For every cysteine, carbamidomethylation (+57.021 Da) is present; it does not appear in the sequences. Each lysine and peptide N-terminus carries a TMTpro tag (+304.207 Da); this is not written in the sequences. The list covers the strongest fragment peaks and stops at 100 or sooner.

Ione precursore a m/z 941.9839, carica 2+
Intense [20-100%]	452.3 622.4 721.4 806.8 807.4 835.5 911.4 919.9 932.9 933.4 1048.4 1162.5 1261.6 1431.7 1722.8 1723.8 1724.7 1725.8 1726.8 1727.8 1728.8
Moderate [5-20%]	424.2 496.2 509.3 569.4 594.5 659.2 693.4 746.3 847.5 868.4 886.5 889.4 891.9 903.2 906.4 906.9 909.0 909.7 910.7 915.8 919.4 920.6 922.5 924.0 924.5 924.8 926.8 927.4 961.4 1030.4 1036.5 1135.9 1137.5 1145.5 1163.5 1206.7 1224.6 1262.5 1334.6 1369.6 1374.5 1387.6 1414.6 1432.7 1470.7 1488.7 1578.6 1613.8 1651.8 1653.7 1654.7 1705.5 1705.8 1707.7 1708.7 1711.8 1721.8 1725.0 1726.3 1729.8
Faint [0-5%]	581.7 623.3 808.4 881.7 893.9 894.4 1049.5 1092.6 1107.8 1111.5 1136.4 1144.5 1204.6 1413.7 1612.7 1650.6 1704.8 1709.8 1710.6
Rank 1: FGLVNSNTSYTYGR
Conf.: very strong
Molecular formula: C78[13C]7H128N20[15N]2O26 | Share of listed intensity explained: 45% | Cleavages seen: 13 of 13 | Protein: DUF3367 domain-containing protein (KY5_2492, A0A291Q6U7) | Residues: 673-686 | Protein's organism: Streptomyces formicae | Precursor neutral mass: 1881.953 Da | Order taken from the database: none
Identified fragments: 496.2 -> y4, 659.2 -> y5, 746.3 -> y6, 847.5 -> y7, 961.4 -> y8, 1048.4 -> y9, 1162.5 -> y10, 1261.6 -> y11, 1374.5 -> y12, 1431.7 -> y13, 452.3 -> b1, 509.3 -> b2, 622.4 -> b3, 721.4 -> b4, 835.5 -> b5, 922.5 -> b6, 1036.5 -> b7, 1137.5 -> b8, 1224.6 -> b9, 1387.6 -> b10, 1488.7 -> b11, 1651.8 -> b12, 1708.7 -> b13, 1030.4 -> y9-18, 1144.5 -> y10-18, 1145.5 -> y10-17, 1413.7 -> y13-18, 1414.6 -> y13-17, 1206.7 -> b9-18, 1369.6 -> b10-18, 1470.7 -> b11-18, 424.2 -> a1, 594.5 -> a3, 693.4 -> a4, 894.4 -> a6, 933.4 -> prec-18^2, 623.3 -> b3 M+1, 1049.5 -> y9 M+1, 1163.5 -> y10 M+1, 1262.5 -> y11 M+1, 1432.7 -> y13 M+1, 1709.8 -> b13 M+1

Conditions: The analysed material came from Streptomyces formicae. Conditions of this sample: material: whole-cell biomass; medium: SFM agar; time: 5 days growth. The enzyme used for digestion was trypsin. Instrument: Orbitrap Eclipse, CID. Fragment masses are of low resolution, good to about 0.5 m/z.